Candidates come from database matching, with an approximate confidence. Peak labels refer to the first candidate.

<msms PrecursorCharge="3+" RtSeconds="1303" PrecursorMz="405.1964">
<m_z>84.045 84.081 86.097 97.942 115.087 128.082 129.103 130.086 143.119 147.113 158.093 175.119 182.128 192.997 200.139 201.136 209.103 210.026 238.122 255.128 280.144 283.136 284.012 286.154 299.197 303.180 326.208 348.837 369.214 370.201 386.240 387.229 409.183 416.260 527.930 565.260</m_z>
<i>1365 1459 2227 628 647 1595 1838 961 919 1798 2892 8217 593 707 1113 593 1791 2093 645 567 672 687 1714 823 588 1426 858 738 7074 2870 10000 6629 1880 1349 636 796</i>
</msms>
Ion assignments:
175.119 y(1) +R
303.180 y(2) +Q
416.260 y(3) +I
209.103 b(2) +AH
280.144 b(3) +A
409.183 b(4) +E
158.093 y(1)-NH3
286.154 y(2)-NH3
84.045 imm E-H2O
86.097 imm L/I
Top candidate: AHAEM[+15.9949]QNIQR, secure
Modifications: oxidation on M5
Chemical formula: C48H80N18O17S
Theoretical neutral mass: 1212.5670 Da
Precursor mass error: +0.3 ppm
Bonds covered: 6 of 9
Protein's organism: Streptococcus pneumoniae

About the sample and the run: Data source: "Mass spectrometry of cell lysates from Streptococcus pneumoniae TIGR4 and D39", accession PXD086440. The study's record names Streptococcus pneumoniae TIGR4 and Streptococcus pneumoniae D39. The sample: strain: D39; genotype: wild type; material: cell lysate; extract: size-exclusion fractions 4-5, >10 kDa, SDS-PAGE band. The protease here was trypsin. The peptide ions were fragmented by HCD; the mass spectrometer was Q Exactive HF.